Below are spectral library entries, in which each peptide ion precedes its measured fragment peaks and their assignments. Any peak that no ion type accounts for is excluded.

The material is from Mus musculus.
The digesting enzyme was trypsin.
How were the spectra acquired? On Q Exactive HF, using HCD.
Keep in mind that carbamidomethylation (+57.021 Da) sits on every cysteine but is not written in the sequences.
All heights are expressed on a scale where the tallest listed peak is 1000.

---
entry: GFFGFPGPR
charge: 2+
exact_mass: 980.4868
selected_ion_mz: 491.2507
data:
- [70.0658, 94, "imm P"]
- [112.0873, 12, "imm R-NH3"]
- [120.0809, 1000, "imm F"]
- [155.0813, 14, "internal PG"]
- [175.1181, 30, "y1"]
- [177.1020, 397, "a2"]
- [205.0968, 94, "b2"]
- [213.6275, 14, "y4²⁺"]
- [255.1453, 60, "y2-NH3"]
- [272.1724, 11, "y2"]
- [312.1656, 45, "y3-NH3"]
- [329.1909, 28, "y3"]
- [352.1646, 24, "b3"]
- [409.2199, 114, "y4-NH3"]
- [426.2451, 276, "y4"]
- [573.3132, 41, "y5"]
- [630.3349, 188, "y6"]
- [777.4031, 104, "y7"]
Est. probability: 99%